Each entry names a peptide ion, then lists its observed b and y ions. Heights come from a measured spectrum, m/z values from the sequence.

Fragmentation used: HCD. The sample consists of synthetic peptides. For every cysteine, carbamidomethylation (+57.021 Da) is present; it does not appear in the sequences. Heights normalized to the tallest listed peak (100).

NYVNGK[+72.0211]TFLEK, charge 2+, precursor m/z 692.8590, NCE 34
147.113   20.7 (y1)
276.155   18.8 (y2)
278.114   70.5 (b2)
377.182   41.3 (b3)
389.239   15.9 (y3)
419.239   3.9 (y6²⁺)
536.308   25.8 (y4)
555.285   2.9 (b9²⁺)
637.356   33.7 (y5)
837.472   10.0 (y6)
894.493   44.7 (y7)
996.479   2.7 (b8)
1008.536   100.0 (y8)
1107.604   59.8 (y9)

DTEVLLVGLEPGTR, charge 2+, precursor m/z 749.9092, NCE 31
175.119   21.9 (y1)
217.082   13.7 (b2)
276.167   0.4 (y2)
346.124   36.9 (b3)
430.241   57.1 (y4)
445.193   43.6 (b4)
558.277   24.9 (b5)
559.283   26.9 (y5)
671.361   14.2 (b6)
672.367   28.3 (y6)
692.396   0.9 (y13²⁺)
729.389   100.0 (y7)
770.429   0.9 (b7)
827.451   1.1 (b8)
828.457   69.8 (y8)
941.541   39.1 (y9)
1153.694   5.8 (y11)
1282.737   1.5 (y12)

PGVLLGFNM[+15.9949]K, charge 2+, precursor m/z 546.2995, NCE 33
147.113   15.2 (y1)
155.081   95.3 (b2)
254.150   100.0 (b3)
294.148   10.8 (y2)
367.234   38.5 (b4)
408.191   12.7 (y3)
480.318   7.9 (b5)
555.260   8.8 (y4)
612.281   46.1 (y5)
725.365   38.2 (y6)
838.449   25.9 (y7)
937.518   5.6 (y8)
994.539   20.6 (y9)

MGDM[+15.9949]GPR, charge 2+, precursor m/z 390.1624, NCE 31
175.119   7.8 (y1)
189.069   13.0 (b2)
238.618   2.1 (y4²⁺)
272.172   5.0 (y2)
296.131   4.0 (y5²⁺)
304.096   7.6 (b3)
324.642   2.3 (y6²⁺)
329.193   16.9 (y3)
451.132   1.7 (b4)
476.229   20.8 (y4)
508.153   0.4 (b5)
591.255   16.2 (y5)
605.206   0.1 (b6)
648.277   100.0 (y6)

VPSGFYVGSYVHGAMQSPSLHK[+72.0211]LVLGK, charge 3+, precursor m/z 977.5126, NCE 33
147.113   100.0 (y1)
159.113   8.4 (y3²⁺)
197.128   38.7 (b2)
204.134   38.7 (y2)
284.160   38.7 (b3)
341.182   23.3 (b4)
416.287   30.8 (y4)
651.314   14.3 (b6)
750.382   21.9 (b7)
976.454   16.3 (b19²⁺)
1140.612   14.9 (y21²⁺)
1293.626   23.2 (b12)

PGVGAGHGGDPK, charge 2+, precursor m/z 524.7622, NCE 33
147.113   100.0 (y1)
244.166   46.1 (y2)
254.150   40.7 (b3)
311.171   64.8 (b4)
382.208   50.6 (b5)
416.214   17.9 (y4)
439.230   13.9 (b6)
576.289   96.2 (b7)

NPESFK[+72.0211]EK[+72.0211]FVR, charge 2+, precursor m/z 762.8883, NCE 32
175.119   100.0 (y1)
212.103   56.4 (b2)
274.187   33.0 (y2)
341.146   28.1 (b3)
421.256   34.6 (y3)
428.178   16.4 (b4)
549.303   11.3 (y7²⁺)
575.246   4.4 (b5)
592.819   1.9 (y8²⁺)
621.372   31.7 (y4)
705.867   36.0 (y10²⁺)
750.414   72.8 (y5)
775.362   0.8 (b6)
950.531   97.4 (y6)
1097.599   37.4 (y7)
1184.631   74.7 (y8)
1313.674   23.4 (y9)
1410.726   2.6 (y10)

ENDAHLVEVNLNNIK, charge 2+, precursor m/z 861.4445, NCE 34
147.113   60.6 (y1)
244.093   12.3 (b2)
260.197   25.0 (y2)
359.120   28.0 (b3)
374.240   22.4 (y3)
430.157   6.4 (b4)
488.283   32.2 (y4)
561.265   12.7 (b10²⁺)
567.216   100.0 (b5)
601.367   10.0 (y5)
617.807   8.0 (b11²⁺)
646.870   25.1 (y11²⁺)
680.300   66.6 (b6)
682.388   8.2 (y12²⁺)
715.410   32.5 (y6)
731.850   7.5 (b13²⁺)
779.368   55.8 (b7)
814.478   17.7 (y7)
908.411   41.6 (b8)
943.521   49.5 (y8)
1007.479   40.2 (b9)
1042.589   86.3 (y9)
1121.522   57.5 (b10)
1155.673   54.2 (y10)
1234.606   20.6 (b11)
1292.732   19.1 (y11)
1348.649   11.6 (b12)

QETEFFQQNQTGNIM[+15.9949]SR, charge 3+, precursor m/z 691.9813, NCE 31
175.119   70.6 (y1)
262.151   30.9 (y2)
359.156   10.6 (b3)
409.186   42.9 (y3)
488.199   16.4 (b4)
522.270   27.3 (y4)
635.267   42.3 (b5)
636.313   14.3 (y5)
646.804   5.2 (y11²⁺)
693.335   63.4 (y6)
782.336   3.8 (b6)
794.383   100.0 (y7)
910.394   8.9 (b7)
922.441   9.0 (y8)
1036.484   21.0 (y9)
1038.453   9.4 (b8)
1152.496   2.1 (b9)
1164.543   2.1 (y10)
1381.602   1.6 (b11)

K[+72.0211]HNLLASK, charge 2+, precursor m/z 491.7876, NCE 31
147.113   100.0 (y1)
234.145   42.7 (y2)
305.182   28.2 (y3)
338.182   53.0 (b2)
339.700   0.9 (b5²⁺)
375.219   15.6 (b6²⁺)
391.730   24.1 (y7²⁺)
418.266   10.2 (y4)
418.735   8.8 (b7²⁺)
452.225   10.5 (b3)
531.350   18.4 (y5)
565.309   14.3 (b4)
645.393   47.7 (y6)
678.393   15.5 (b5)
749.430   20.6 (b6)
782.452   6.1 (y7)
836.462   2.7 (b7)

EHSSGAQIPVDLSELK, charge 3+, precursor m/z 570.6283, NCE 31
147.113   13.4 (y1)
249.601   1.3 (b5²⁺)
260.197   16.2 (y2)
267.109   13.4 (b2)
285.119   11.2 (b6²⁺)
295.181   0.5 (y5²⁺)
349.149   7.1 (b7²⁺)
354.141   7.6 (b3)
389.239   4.3 (y3)
441.173   3.0 (b4)
450.755   57.9 (y8²⁺)
454.217   5.0 (b9²⁺)
476.271   12.6 (y4)
498.194   5.5 (b5)
507.298   2.7 (y9²⁺)
569.231   40.0 (b6)
589.356   14.3 (y5)
635.356   0.2 (y12²⁺)
697.290   73.5 (b7)
704.383   31.6 (y6)
782.386   4.6 (b15²⁺)
803.451   11.2 (y7)
810.374   16.7 (b8)
900.504   100.0 (y8)
907.427   0.6 (b9)
1013.588   5.8 (y9)

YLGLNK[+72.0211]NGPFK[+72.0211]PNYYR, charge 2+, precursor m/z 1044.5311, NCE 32
175.119   15.0 (y1)
277.155   10.3 (b2)
334.176   17.8 (b3)
338.182   8.9 (y2)
447.260   3.4 (b4)
501.246   6.5 (y3)
515.272   1.1 (b9²⁺)
561.303   4.6 (b5)
578.793   0.5 (y8²⁺)
615.289   3.9 (y4)
712.341   100.0 (y5)
737.390   0.6 (b12²⁺)
794.412   0.2 (b13²⁺)
821.405   2.0 (y12²⁺)
875.944   0.5 (b14²⁺)
906.457   0.5 (y14²⁺)
912.457   15.5 (y6)
932.484   3.6 (b8)
1029.536   1.2 (b9)
1059.526   1.8 (y7)
1156.579   16.4 (y8)
1176.605   3.2 (b10)
1213.600   24.2 (y9)
1327.643   21.7 (y10)
1376.721   1.2 (b11)
1527.759   1.8 (y11)
1641.802   4.9 (y12)
1754.886   0.6 (y13)
1811.907   1.0 (y14)